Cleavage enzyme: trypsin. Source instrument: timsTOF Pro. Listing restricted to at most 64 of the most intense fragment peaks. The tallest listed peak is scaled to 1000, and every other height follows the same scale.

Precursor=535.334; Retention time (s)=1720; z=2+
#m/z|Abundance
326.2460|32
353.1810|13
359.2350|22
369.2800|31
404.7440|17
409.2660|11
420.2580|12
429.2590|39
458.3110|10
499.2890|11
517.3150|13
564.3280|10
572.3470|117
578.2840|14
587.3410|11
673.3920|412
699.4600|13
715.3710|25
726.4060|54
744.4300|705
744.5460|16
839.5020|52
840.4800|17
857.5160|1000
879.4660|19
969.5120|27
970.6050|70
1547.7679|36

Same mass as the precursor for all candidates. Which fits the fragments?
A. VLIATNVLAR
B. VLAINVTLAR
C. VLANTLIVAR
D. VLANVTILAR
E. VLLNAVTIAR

A, that is, VLIATNVLAR. b and y ions that find a matching peak: 9 for A, 5 for B, 5 for C, 4 for D and 6 for E.

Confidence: confident, 99%
Ion assignments:
  857.5160 y8
  744.4300 y7
  673.3920 y6
  572.3470 y5
  970.6050 y9
  726.4060 y7-H2O
  839.5020 y8-H2O
  429.2590 y8++
  326.2460 b3
  359.2350 y3
  840.4800 y8-NH3
  420.2580 y8-H2O++
  458.3110 y4